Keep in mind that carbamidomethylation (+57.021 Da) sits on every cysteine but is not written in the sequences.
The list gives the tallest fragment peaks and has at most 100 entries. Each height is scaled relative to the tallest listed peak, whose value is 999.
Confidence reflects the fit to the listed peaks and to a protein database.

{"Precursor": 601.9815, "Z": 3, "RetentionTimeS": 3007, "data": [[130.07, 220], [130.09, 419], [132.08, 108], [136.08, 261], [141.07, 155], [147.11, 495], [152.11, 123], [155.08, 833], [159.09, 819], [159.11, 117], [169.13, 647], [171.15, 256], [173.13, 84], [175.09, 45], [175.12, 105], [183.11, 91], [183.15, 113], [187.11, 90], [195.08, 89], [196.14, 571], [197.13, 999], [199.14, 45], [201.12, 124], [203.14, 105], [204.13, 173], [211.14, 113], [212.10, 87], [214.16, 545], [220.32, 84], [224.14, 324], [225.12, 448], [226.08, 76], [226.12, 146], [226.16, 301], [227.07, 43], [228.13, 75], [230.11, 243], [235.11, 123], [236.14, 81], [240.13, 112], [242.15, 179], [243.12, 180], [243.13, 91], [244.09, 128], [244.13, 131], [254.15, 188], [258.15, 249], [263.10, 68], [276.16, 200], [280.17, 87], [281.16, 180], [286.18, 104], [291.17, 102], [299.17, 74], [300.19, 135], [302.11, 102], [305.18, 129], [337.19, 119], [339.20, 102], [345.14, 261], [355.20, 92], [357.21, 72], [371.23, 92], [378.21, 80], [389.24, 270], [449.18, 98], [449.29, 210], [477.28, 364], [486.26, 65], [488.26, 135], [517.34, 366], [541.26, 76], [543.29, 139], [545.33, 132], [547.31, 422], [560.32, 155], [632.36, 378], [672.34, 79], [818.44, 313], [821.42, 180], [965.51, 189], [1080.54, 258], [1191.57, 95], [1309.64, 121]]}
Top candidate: QLGPVTQDFWDKLEK - almost certain, 99%
Elemental formula: C83H126N20O25 | Monoisotopic mass: 1802.9203 Da | Precursor mass error: +1.3 ppm | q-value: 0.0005 | Protein match: Apolipoprotein A-I (APOA1, A0A9L0RR06) | Precursor neutral mass: 1802.923 Da
Peak labels: 130.09 is y1-NH3 | 147.11 is y1 | 159.09 is imm W | 214.16 is a2 | 224.14 is b2-H2O | 225.12 is b2-NH3 | 242.15 is b2 | 254.15 is int(GPV) | 258.15 is y2-H2O | 276.16 is y2 | 281.16 is b3-H2O | 299.17 is b3 | 345.14 is int(TQD) | 355.20 is int(GPVT) | 357.21 is int(DKL) | 371.23 is y3-H2O | 378.21 is b4-H2O | 389.24 is y3 | 449.18 is int(DFW) | 477.28 is b5-H2O | 486.26 is int(DKLE) | 517.34 is y4 | 541.26 is int(PVTQD) | 543.29 is int(WDKL) | 632.36 is y5 | 818.44 is y6 | 821.42 is b8-H2O | 965.51 is y7 | 1080.54 is y8 | 1191.57 is y9-NH3 | 1309.64 is y10

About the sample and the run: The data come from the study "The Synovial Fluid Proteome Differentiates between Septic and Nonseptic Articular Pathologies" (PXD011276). The sample was prepared from Equus caballus. The sample was digested using trypsin. Instrument for these spectra: Q Exactive.